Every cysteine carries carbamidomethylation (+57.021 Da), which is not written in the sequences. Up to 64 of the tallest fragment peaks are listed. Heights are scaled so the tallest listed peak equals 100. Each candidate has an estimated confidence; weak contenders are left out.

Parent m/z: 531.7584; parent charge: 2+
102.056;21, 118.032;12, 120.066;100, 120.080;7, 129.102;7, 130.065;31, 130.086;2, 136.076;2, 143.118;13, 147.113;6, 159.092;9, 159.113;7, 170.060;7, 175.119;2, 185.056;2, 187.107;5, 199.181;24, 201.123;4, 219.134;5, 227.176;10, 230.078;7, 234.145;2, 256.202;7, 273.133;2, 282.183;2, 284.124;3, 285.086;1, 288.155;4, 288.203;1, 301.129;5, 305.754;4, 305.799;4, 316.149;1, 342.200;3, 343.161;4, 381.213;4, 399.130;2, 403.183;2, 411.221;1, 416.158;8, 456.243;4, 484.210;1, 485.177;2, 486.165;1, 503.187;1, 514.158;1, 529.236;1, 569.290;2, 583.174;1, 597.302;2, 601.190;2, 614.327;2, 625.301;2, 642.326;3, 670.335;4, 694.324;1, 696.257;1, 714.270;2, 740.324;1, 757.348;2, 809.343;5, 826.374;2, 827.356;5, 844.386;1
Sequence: LLDNWDSVT
Est. probability: 0.99
Other candidates: none
PTMs: none
Error: -0.7 ppm
Matched intensity: 62%
Bond coverage: 7 of 8
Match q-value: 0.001
Protein: Apolipoprotein A-I (APOA1, P02647)
Protein positions: 70-78
Specificity: one end was not made by the enzyme
Identified fragments:
y1	120.066
y2	219.134
b2	227.176
b3	342.200
b4	456.243
b5	642.326
b6	757.348
b7	844.386
y1-H2O	102.056
y2-H2O	201.123
y3-H2O	288.155
y4-H2O	403.183
b5-NH3	625.301
b6-NH3	740.324
b7-H2O	826.374
b7-NH3	827.356
a2	199.181
a5	614.327
int(SV-CO)	159.113
int(SV)	187.107
int(DN)	230.078
int(NW-CO)	273.133
int(NW)	301.129
int(LDN)	343.161
int(DNW)	416.158
int(NWDS)	503.187
W immonium	159.092

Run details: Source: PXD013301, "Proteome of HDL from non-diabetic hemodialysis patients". The sample was taken from Homo sapiens. The study characterises the protein composition of HDL particles isolated from plasma of non-diabetic hemodialysis patients and compares it with HDL from healthy potential kidney donors. Label-free quantification identifies HDL proteins that are more or less abundant in hemodialysis patients. Sample conditions: material: HDL from plasma; clinical group: healthy control (potential kidney donor). Digestion of the proteins employed trypsin. The measurements were made on Q Exactive.